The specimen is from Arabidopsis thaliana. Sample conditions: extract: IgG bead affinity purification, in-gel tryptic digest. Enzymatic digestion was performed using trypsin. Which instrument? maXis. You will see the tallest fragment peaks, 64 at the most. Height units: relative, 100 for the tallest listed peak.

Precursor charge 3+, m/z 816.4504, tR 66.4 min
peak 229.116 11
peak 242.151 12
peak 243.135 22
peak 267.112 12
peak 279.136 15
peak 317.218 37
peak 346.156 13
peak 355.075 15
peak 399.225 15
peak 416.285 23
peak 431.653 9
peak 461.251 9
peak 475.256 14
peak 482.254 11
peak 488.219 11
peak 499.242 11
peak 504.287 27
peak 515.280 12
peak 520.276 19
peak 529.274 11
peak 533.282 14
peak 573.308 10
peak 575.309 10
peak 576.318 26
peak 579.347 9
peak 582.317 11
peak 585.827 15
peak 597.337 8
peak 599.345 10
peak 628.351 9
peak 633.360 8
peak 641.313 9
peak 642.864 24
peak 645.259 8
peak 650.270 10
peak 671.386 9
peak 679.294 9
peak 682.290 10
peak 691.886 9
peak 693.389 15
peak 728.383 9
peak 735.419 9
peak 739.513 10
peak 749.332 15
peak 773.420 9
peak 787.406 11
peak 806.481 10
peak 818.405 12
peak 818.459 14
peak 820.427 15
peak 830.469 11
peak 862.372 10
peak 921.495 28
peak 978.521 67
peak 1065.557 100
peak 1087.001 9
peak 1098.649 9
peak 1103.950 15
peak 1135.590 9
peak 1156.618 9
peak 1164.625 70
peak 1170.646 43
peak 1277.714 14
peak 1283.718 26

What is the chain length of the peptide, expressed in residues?
Residues: 23.

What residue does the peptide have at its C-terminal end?
Lysine [K].

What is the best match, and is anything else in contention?
AKVEAQTLESLLVSGDLNYVLGK 99%

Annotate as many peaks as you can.
1065.557 [y10] | 1164.625 [y11] | 978.521 [y9] | 1170.646 [b11] | 317.218 [y3] | 921.495 [y8] | 1283.718 [b12] | 416.285 [y4] | 243.135 [LE internal] | 520.276 [b10-H2O^2] | 693.389 [y6] | 585.827 [b11^2] | 533.282 [y10^2] | 1277.714 [y12] | 229.116 [VE internal] | 529.274 [b10^2] | 482.254 [b5-NH3] | 806.481 [y7] | 579.347 [y5] | 728.383 [b7] | 461.251 [y8^2] | 735.419 [b14^2] | 691.886 [b13^2] | 633.360 [b12-H2O^2]

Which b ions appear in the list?
b7, b10, b11, b12, b13 and b14.